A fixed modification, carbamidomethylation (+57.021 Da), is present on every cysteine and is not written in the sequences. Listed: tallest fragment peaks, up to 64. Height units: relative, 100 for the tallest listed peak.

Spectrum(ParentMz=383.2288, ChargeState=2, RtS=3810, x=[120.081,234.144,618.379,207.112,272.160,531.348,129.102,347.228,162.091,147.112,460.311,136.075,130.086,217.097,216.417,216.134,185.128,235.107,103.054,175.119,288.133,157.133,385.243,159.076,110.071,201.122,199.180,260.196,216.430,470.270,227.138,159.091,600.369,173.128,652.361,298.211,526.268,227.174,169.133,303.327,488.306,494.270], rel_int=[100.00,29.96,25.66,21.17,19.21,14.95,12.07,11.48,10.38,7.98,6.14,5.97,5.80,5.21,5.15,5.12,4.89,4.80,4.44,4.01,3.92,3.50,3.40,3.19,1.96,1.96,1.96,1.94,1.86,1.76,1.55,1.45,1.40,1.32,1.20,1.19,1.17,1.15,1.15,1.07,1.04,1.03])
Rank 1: FSALISK (0.99)
Modifications: none; Chemical formula: C36H60N8O10; Calculated mass: 764.4432 Da; Matched intensity: 86%; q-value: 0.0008; Protein: ATP-grasp domain-containing protein (NAMH_0703, B9L906); Measured neutral mass: 764.443 Da
Identified fragments: Imm-F 120.081 | y1-H2O 129.102 | y1-NH3 130.086 | y1 147.112 | internal AL-CO 157.133 | internal SA 159.076 | internal IS-CO 173.128 | internal AL 185.128 | internal LI-CO 199.180 | internal IS 201.122 | a2 207.112 | y2-H2O 216.134 | b2-H2O 217.097 | internal LI 227.174 | y2 234.144 | b2 235.107 | internal SAL 272.160 | b3-H2O 288.133 | internal ALI 298.211 | y3 347.228 | internal SALI 385.243 | y4 460.311 | y5 531.348 | y6-H2O 600.369 | y6 618.379

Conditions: Derived from Nautilia sp. PV-1. Experimental condition: strain: PV-1; material: cells; genome: NZ_CP026530. Protein cleavage by trypsin. The peptides were measured on Q Exactive HF.